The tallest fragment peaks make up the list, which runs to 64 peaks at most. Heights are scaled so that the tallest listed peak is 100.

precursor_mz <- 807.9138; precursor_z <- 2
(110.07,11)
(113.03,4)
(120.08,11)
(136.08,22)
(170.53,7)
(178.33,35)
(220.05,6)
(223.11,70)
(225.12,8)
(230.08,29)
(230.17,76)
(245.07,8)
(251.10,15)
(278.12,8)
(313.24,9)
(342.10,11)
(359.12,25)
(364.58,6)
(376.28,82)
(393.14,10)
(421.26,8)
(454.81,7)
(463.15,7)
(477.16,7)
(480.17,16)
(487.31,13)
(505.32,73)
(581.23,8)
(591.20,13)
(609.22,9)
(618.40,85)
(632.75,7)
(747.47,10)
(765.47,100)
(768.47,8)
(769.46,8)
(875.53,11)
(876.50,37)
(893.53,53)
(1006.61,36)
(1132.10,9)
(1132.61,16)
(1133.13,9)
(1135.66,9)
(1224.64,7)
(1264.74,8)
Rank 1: SYNDELQFLEK[TMT6plex] [99%]
Molecular formula: C70[13C]4H112N15[15N]O24
Calculated monoisotopic mass: 1613.8140 Da
Matched intensity: 77%
Bond coverage: 8 of 10
Species: Homo sapiens
Residues whose order the peaks leave open: S1-Y2, N3-D4
Fragment assignments: 376.28 [y1], 505.32 [y2], 618.40 [y3], 765.47 [y4], 893.53 [y5], 1006.61 [y6], 1135.66 [y7], 251.10 [b2], 480.17 [b4], 487.31 [y2-H2O], 876.50 [y5-NH3], 591.20 [b5-H2O], 223.11 [a2], 230.08 [int. ND], 245.07 [int. DE], 278.12 [int. YN], 359.12 [int. NDE], 393.14 [int. YND], 120.08 [F immonium], 136.08 [Y immonium], 230.17 [cleaved tag]

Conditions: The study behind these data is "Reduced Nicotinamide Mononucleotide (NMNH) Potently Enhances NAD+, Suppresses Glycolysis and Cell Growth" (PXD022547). The sample was obtained from Homo sapiens. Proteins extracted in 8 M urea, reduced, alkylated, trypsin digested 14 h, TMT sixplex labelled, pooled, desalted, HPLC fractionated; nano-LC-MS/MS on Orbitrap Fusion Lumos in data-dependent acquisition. Sample conditions: material: cultured cells. Proteolysis: trypsin. Instrument: Orbitrap Fusion Lumos, HCD.